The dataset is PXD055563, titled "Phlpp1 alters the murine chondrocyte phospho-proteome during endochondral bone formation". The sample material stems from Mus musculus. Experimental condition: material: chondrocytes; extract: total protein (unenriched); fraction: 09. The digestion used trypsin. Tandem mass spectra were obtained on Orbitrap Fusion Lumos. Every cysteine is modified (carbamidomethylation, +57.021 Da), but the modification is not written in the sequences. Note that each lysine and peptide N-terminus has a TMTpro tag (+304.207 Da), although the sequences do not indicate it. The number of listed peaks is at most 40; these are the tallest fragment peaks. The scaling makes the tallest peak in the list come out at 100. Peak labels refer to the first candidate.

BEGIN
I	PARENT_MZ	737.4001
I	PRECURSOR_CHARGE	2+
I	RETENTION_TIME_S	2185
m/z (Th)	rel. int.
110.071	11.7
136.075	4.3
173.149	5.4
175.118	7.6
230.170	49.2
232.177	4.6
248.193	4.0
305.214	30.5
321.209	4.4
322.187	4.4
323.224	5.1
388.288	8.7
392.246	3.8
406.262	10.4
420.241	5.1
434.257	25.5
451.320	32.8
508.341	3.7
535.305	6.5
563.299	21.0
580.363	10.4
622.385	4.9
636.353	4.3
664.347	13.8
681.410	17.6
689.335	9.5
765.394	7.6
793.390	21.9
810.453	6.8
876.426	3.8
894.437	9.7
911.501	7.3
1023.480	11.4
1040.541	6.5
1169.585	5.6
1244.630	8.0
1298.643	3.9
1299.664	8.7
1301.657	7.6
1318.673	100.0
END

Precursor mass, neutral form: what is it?
1472.786 Da, calculated as (m/z − 1.00728) × 2.

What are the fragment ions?
451.320 [y(1)] | 580.363 [y(2)] | 681.410 [y(3)] | 810.453 [y(4)] | 911.501 [y(5)] | 1040.541 [y(6)] | 434.257 [b(1)] | 563.299 [b(2)] | 664.347 [b(3)] | 793.390 [b(4)] | 894.437 [b(5)] | 1023.480 [b(6)] | 876.426 [b(5)-H2O] | 406.262 [a(1)] | 535.305 [a(2)] | 636.353 [a(3)] | 765.394 [a(4)] | 305.214 [tag ion]

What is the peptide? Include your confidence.
EETETEK
Estimated confidence: 0.99

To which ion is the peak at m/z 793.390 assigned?
Assignment for m/z 793.390: b(4), i.e. the first 4 residues (EETE), charge 1+.